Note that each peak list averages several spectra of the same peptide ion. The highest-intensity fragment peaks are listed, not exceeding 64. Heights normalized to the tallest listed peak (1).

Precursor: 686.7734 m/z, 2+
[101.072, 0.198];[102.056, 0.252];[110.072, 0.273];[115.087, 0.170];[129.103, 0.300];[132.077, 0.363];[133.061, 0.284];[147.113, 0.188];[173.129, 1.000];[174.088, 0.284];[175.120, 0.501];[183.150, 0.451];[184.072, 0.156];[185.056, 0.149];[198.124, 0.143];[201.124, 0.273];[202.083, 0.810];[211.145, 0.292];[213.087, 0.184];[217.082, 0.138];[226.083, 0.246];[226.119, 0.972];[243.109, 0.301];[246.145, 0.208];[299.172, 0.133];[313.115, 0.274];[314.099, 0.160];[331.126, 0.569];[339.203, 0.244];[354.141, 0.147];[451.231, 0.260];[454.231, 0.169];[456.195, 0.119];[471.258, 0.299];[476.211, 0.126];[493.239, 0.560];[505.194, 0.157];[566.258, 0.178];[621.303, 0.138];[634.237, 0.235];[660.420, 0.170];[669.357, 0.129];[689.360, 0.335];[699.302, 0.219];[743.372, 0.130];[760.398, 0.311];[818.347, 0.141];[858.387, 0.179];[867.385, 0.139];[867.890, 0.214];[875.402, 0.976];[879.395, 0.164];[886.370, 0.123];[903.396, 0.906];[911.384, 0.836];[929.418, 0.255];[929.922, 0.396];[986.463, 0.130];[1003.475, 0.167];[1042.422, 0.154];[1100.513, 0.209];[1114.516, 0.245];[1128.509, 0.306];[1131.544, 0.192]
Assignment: NSEMPDYEEMK (prob. 0.99)
Molecular formula: C56H85N13O23S2; Calculated monoisotopic mass: 1371.5323 Da
Peak assignments: immonium E (102.056); y1-H2O (129.103); y1 (147.113); a2 (174.088); b2-H2O (184.072); b2-NH3 (185.056); b2 (202.083); b3-H2O (313.115); b3-NH3 (314.099); b3 (331.126); y7^2 (456.195); int PDYE (505.194); int PDYEE (634.237); y5 (699.302); y7 (911.384); y8 (1042.422)

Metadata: Source organism: Escherichia coli. Frag. method: HCD.